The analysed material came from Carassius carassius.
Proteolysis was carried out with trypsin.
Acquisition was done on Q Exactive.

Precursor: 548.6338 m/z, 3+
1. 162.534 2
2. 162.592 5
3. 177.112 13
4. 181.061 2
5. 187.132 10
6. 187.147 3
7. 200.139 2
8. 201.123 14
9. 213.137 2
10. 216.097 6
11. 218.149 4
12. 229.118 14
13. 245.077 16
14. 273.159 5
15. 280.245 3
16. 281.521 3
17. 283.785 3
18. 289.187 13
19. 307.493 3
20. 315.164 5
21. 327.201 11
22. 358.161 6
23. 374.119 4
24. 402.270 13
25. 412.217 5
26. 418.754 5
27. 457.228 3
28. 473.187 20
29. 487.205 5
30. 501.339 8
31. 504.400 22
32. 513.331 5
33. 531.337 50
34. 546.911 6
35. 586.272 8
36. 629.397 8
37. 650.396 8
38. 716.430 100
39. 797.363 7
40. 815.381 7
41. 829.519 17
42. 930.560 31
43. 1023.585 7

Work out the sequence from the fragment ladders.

Taking the precursor at m/z 548.6338 with its charge of 3+, we get a neutral mass of 1642.880 Da.

y ladder, read from the C-terminal end, beginning with water plus a proton (19.018):
y2 218.149: +199.131 = possibly A + K (order not shown)
y3 289.187: +71.038 = A
y4 402.270: +113.083 = L/I
y5 501.339: +99.069 = V
y6 629.397: +128.058 = Q
y7 716.430: +87.033 = S
y8 829.519: +113.089 = L/I
y9 930.560: +101.041 = T
Intact peptide (MH+) less the final y ion: 713.33 = unidentified residues

b-ion ladder, read starting at the N-terminus, from a single proton (1.007):
b2 229.118: +228.111 = possibly D + L/I, or E + V, or M + P (order not shown)
b4 473.187: +244.069 = possibly D + E, or M(+15.99) + P (order not shown)
b5 586.272: +113.085 = L/I
b7 815.381: +229.109 = possibly Q + T (order not shown)

The complement of y 930.560 lies 128.06 from b 586.272: Q

These singly charged ions give only part of the sequence: [228.111 Da][244.069 Da]LQTLSQVLA[199.131 Da]. Read L as L or I.

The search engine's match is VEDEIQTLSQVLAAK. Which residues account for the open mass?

- VE: calculated 228.111, observed 228.111
- DE: calculated 244.070, observed 244.069
- AK: calculated 199.132, observed 199.131
The peptide's calculated mass is 1642.878 Da.

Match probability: 99%
Matched peaks: 200.139: y2-H2O; 201.123: a2; 216.097: int. SQ; 218.149: y2; 229.118: b2; 245.077: int. ED; 289.187: y3; 315.164: int. SQV; 358.161: int. DEI; 374.119: int. EDE; 402.270: y4; 473.187: b4; 487.205: int. EDEI; 501.339: y5; 586.272: b5; 629.397: y6; 716.430: y7; 797.363: b7-H2O; 815.381: b7; 829.519: y8; 930.560: y9